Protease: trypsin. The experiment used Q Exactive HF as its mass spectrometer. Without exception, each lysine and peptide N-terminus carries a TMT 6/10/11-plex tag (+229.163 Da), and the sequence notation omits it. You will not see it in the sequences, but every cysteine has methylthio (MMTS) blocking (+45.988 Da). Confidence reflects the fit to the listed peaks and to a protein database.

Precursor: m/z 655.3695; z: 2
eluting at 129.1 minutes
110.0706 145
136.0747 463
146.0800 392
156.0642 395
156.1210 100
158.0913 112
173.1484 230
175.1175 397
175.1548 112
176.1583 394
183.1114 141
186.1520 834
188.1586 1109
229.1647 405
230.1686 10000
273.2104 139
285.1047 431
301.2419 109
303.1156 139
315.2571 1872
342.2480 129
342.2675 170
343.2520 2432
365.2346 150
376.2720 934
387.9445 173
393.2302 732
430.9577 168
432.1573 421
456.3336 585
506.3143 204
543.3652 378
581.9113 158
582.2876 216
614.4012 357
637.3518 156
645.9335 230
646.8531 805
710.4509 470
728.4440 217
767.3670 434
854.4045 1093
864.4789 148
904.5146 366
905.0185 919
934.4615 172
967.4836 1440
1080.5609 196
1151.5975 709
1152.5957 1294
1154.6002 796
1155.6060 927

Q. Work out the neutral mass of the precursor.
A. 1308.724 Da, the result of (m/z minus 1.00728) times 2.

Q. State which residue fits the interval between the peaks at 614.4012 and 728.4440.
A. Subtraction gives 114.0428, which matches the residue mass of asparagine (N) (114.0429).

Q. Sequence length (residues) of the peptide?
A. 8 amino acid residues.

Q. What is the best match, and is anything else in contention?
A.
1. IISANGCK 0.99

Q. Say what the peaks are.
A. 230.17 -> whole tag, 343.25 -> b_1, 315.26 -> a_1, 967.48 -> y_7, 854.40 -> y_6, 376.27 -> y_1, 646.85 -> prec-17^2+, 456.33 -> b_2, 767.37 -> y_5, 543.37 -> b_3, 614.40 -> b_4, 728.44 -> b_5, 582.29 -> y_3, 934.46 -> b_7

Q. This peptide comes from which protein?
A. Sodium/potassium-transporting ATPase subunit alpha-1 (Atp1a1, Q8VDN2, Mus musculus), residues 205 to 212; the same sequence is also encoded elsewhere (other genes: 1).